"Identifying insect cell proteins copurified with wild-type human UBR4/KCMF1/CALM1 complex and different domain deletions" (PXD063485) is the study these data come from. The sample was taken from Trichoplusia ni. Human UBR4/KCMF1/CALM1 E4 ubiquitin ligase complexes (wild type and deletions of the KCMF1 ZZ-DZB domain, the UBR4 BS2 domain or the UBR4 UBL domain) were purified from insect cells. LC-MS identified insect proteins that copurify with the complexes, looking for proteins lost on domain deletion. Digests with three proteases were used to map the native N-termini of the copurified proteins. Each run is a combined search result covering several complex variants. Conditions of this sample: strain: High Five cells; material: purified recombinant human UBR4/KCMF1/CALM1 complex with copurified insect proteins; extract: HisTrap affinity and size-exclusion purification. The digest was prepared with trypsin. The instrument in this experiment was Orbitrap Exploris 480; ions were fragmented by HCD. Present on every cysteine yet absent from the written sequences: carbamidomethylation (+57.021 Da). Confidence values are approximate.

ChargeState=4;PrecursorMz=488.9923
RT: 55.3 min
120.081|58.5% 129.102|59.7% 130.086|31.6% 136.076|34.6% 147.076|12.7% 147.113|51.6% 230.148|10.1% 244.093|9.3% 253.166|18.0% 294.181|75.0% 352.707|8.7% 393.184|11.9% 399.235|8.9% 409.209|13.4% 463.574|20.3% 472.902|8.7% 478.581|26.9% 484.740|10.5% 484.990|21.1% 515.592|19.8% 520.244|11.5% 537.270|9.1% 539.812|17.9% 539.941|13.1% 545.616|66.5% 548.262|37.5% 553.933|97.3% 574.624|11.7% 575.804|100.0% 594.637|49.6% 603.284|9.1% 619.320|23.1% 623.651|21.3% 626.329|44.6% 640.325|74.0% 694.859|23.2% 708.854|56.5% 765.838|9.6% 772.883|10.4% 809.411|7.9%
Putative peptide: LREYGLFRDEHQDFK
Posterior probability: 90%
Calculated monoisotopic mass: 1951.9541 Da; Error: -7.1 ppm; Observed mass: 1951.940 Da; Order not fixed by the main ion series: L1-E3, Y4-G5, L6-D9
Annotation:
120.081  F immonium
129.102  y1-H2O
130.086  y1-NH3
136.076  Y immonium
147.113  y1
244.093  internal QD
253.166  b2-NH3
294.181  y2
393.184  y6-H2O^2+
399.235  b3
409.209  y3
472.902  b11^3+
484.740  p-NH3^4+
484.990  p-NH3^4+ isotope
515.592  b12^3+
520.244  y4-NH3
537.270  y4
553.933  b13^3+
575.804  b9^2+
619.320  b5
640.325  b10^2+
708.854  b11^2+
772.883  b12^2+